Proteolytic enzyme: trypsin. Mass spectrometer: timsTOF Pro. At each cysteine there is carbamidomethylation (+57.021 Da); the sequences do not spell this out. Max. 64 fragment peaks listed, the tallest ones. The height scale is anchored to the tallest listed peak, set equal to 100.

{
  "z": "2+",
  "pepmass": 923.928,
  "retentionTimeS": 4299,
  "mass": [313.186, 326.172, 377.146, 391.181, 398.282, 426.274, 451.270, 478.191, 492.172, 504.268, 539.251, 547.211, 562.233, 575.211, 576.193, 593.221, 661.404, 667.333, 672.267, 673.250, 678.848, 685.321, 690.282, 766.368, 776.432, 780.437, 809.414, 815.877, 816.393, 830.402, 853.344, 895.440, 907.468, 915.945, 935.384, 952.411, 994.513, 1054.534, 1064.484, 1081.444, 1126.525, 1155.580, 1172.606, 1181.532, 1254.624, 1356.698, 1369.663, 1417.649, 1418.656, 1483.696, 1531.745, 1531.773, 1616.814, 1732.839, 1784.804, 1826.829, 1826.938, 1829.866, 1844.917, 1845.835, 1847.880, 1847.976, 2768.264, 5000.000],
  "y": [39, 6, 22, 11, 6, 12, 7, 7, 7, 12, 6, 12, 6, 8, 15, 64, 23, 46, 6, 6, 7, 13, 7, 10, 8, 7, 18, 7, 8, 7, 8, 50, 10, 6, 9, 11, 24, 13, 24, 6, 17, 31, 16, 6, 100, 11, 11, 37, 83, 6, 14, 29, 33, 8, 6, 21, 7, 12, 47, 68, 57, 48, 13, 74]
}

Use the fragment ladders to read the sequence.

Given a precursor m/z of 923.928 and a charge of 2+, the neutral mass equals 1845.841 Da.

Beginning at water plus a proton (19.018), read the y ions from the C-terminus:
y? 391.181: +372.163 = possibly W + W
y? 504.268: +113.087 = L/I
y? 667.333: +163.065 = Y
y? 895.440: +228.107 = possibly D + L/I, or E + V, or M + P
y? 994.513: +99.073 = V
y? 1254.624: +260.111 = possibly L/I + M(+15.99), or P + Y
y? 1369.663: +115.039 = D
y? 1483.696: +114.033 = N
From: last y ion; to: whole peptide (MH+); difference: 363.15 = an unresolved gap

Series: b; read from: N-terminus; start: a proton (1.007):
b? 478.191: +477.184 = an unresolved gap
b? 593.221: +115.030 = D
b? 690.282: +97.061 = P
b? 853.344: +163.062 = Y
b? 952.411: +99.067 = V
b? 1081.444: +129.033 = E

b 1081.444 plus y 667.333 differs from the neutral mass plus two protons by 99.08 = V

Reading, N- to C-terminus: [gap 363.15]NDPYVEVYL[gap 372.163] (unresolved stretches are given as masses). Leu and Ile weigh the same, so both are written L.

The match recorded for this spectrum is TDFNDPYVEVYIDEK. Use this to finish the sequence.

363.15 = TDF (calculated 363.143)
372.163 = DEK (calculated 372.164)
Peptide mass: 1845.831 Da (calculated).

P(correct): 99%
Ions assigned: 377.146 internal DFN, 391.181 y3, 478.191 b4, 492.172 internal DFND, 504.268 y4, 575.211 b5-H2O, 576.193 b5-NH3, 593.221 b5, 667.333 y5, 672.267 b6-H2O, 673.250 b6-NH3, 685.321 y11 2+, 690.282 b6, 815.877 y13 2+, 853.344 b7, 895.440 y7, 935.384 b8-NH3, 952.411 b8, 994.513 y8, 1081.444 b9, 1254.624 y10, 1369.663 y11, 1483.696 y12